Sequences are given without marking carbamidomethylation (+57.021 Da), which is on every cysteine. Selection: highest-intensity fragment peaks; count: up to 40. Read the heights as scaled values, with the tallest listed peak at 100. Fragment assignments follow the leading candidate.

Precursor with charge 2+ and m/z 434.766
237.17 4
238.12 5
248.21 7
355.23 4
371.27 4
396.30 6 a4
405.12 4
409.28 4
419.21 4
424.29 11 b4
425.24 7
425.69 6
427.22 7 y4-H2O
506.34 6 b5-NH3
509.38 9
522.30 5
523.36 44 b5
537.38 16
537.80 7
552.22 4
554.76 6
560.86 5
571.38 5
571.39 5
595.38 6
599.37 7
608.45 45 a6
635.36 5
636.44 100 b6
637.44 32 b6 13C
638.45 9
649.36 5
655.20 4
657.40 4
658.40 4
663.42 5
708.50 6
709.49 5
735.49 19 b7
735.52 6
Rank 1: VPRAVLVD
Reliability: 95%
Other candidates: none
PTMs: none
Elemental formula: C39H69N11O11
Calculated monoisotopic mass: 867.5178 Da
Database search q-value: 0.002
Precursor neutral mass: 867.517 Da
Cleavage: one end was not made by the enzyme

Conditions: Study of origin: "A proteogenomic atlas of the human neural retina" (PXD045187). Sample origin: Homo sapiens. Digestion: chymotrypsin. MS/MS acquired on timsTOF Pro 2. The fragment scans are low resolution (about ±0.5 m/z).